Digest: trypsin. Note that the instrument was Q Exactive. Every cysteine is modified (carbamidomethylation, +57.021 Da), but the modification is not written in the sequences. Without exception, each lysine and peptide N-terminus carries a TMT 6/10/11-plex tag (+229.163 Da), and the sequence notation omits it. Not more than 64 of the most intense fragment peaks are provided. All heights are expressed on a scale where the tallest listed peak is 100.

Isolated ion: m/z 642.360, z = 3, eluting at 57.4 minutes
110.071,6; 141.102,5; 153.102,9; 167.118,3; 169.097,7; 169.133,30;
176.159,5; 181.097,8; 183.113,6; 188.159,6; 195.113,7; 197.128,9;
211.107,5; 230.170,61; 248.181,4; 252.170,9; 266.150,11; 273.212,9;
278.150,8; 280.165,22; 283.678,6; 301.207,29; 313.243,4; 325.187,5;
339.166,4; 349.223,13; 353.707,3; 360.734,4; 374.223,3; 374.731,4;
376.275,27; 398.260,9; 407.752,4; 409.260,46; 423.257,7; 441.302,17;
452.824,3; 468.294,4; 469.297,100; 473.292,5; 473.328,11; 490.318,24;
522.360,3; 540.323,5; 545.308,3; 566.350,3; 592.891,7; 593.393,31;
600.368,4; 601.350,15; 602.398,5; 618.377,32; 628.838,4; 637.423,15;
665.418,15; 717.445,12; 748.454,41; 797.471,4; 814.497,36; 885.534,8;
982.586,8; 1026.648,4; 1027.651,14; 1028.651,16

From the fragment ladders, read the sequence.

The precursor has m/z 642.360 and charge 3+, which gives a neutral mass of 1924.058 Da.

y series from the C-terminal end, starting value H2O + H+ (19.018):
y1 376.275: +357.257 = K(+229.16)
y2 490.318: +114.043 = N
y3 618.377: +128.059 = Q
y4 717.445: +99.068 = V
y5 814.497: +97.052 = P
y6 885.534: +71.037 = A
y7 982.586: +97.052 = P
Beyond the last y ion, up to the whole peptide (MH+): 942.48 = an open gap

b ions, from the N-terminus, starting at a proton (1.007):
b1 301.207: +300.200 = A with the terminal +229.16
b2 398.260: +97.053 = P
b3 469.297: +71.037 = A
b4 566.350: +97.053 = P
b5 665.418: +99.068 = V

Between the cleavages of b 665.418 and y 982.586, by the precursor mass: 278.07 = a mass that would fit M + M(+15.99)

Sequence with mass gaps: APAPV<278.07>PAPVQNK.

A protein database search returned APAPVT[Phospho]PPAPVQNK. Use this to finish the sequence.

Gap 278.07 -> T[Phospho]P (278.067)
Peptide mass: 1924.059 Da (calculated).

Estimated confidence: almost certain
Peak identities: y1 376.28 | y2 490.32 | y3 618.38 | y4 717.45 | y5 814.50 | y5++ 407.75 | y6 885.53 | y7 982.59 | y8++ 540.32 | b1 301.21 | b2 398.26 | b3 469.30 | b4 566.35 | b5 665.42 | y2-NH3 473.29 | y3-H2O 600.37 | y3-NH3 601.35 | y5-NH3 797.47 | b6-H3PO4 748.45 | a1 273.21 | a3 441.30 | a5 637.42 | int. PA-CO 141.10 | int. PP-CO 167.12 | int. PA 169.10 | int. PV-CO 169.13 | int. PP 195.11 | int. PV 197.13 | int. PAP 266.15 | int. PVQ 325.19 | whole tag 230.17